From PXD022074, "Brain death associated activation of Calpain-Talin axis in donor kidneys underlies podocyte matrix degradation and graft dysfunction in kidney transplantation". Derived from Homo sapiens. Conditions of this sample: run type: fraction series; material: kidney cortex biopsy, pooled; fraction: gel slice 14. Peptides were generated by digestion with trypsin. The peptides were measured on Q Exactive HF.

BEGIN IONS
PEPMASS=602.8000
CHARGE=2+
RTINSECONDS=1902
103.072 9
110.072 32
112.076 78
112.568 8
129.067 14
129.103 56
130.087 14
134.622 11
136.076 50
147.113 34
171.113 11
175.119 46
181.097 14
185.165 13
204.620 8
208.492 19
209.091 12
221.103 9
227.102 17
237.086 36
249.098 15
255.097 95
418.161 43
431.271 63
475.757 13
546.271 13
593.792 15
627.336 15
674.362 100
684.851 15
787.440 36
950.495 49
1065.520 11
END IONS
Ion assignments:
m/z 674.362: y6
m/z 255.097: b2
m/z 112.076: a1
m/z 431.271: y3
m/z 129.103: y1-18
m/z 136.076: imm(Y)
m/z 950.495: y8
m/z 418.161: b3
m/z 787.440: y7
m/z 237.086: b2-18
m/z 147.113: y1
m/z 227.102: a2
m/z 593.792: precursor-18^2
m/z 129.067: int(GA)
m/z 130.087: y1-17
m/z 475.757: y8^2
m/z 171.113: int(LG)
m/z 1065.520: y9
Likeliest peptide: [Acetyl]-PDYLGADQRK - 99%
Theoretical neutral mass: 1203.5884 Da
Precursor error: -2.5 ppm
Cleavages seen: 6 of 9
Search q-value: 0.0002
Protein's organism: Homo sapiens
Neutral mass: 1203.585 Da